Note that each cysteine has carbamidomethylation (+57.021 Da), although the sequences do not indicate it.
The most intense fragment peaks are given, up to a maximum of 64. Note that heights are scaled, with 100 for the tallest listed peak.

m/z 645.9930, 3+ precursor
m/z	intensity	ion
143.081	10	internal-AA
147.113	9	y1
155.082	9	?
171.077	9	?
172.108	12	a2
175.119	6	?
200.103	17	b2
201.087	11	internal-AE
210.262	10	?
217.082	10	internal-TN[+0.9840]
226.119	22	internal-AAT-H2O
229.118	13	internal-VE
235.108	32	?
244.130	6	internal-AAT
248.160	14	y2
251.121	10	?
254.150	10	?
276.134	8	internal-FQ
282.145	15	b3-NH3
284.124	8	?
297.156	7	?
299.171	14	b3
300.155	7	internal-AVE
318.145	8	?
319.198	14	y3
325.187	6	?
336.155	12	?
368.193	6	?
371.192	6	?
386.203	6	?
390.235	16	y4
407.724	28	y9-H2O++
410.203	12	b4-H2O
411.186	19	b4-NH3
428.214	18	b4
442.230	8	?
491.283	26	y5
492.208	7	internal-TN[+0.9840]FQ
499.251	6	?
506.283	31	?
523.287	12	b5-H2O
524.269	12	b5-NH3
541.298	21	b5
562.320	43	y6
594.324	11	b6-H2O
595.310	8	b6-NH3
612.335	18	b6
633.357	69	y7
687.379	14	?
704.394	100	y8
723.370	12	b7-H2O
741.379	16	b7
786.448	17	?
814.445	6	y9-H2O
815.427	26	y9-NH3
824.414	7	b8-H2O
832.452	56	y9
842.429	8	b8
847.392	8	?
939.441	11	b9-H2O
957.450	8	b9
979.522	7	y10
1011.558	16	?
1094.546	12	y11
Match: QAVEIAETN[+0.9840]FQAAATAATK (99%)
PTMs: deamidation on N9; Formula: C83H134N22O31; Theoretical neutral mass: 1934.9585 Da; Precursor mass error: -0.7 ppm; Share of listed intensity explained: 76%; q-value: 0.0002; From protein: Phasin (phaP1, Q0KBV4); Measured neutral mass: 1934.957 Da; Residues the ladder does not order: Q1-A2

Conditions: The analysed material came from Cupriavidus necator H16. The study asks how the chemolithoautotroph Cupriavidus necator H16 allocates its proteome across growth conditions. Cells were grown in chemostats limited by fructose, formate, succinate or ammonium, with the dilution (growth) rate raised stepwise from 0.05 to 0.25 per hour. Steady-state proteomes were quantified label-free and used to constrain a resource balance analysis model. Sample conditions: strain: H16 (DSM 428); genome: GCA_000009285.2; material: whole cells; setting: chemostat steady state; medium: minimal medium, ammonium limitation (fructose carbon source); dilution rate: 0.20 per hour. Digestion: trypsin. Instrument used: Q Exactive HF. Fragmentation used: HCD.